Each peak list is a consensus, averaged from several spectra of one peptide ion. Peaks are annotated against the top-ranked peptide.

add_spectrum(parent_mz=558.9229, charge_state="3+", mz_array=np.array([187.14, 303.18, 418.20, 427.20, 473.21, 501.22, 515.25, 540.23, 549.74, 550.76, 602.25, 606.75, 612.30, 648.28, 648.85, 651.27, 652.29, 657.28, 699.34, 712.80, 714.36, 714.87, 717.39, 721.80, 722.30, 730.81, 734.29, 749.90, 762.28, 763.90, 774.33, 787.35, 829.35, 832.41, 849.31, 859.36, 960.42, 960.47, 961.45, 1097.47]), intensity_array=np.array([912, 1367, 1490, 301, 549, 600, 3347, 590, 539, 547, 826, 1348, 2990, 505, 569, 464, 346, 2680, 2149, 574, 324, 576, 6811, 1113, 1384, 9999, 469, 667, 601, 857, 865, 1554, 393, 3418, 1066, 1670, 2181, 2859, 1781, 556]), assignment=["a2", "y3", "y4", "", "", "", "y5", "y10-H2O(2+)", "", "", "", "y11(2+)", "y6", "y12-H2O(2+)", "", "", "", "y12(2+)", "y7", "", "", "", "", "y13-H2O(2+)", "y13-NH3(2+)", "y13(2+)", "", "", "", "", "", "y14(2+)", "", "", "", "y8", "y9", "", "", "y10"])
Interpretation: TLFTDHTC(cam)SPPN(deam)GAR
Conf.: very high
Mods: carbamidomethylation on C8 and deamidation on N12
Monoisotopic mass: 1673.7468 Da
Intensity explained: 58%
Order not shown by the fragments: G13-R15

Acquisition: Material from Zea mays was analysed. Fragmented by CID.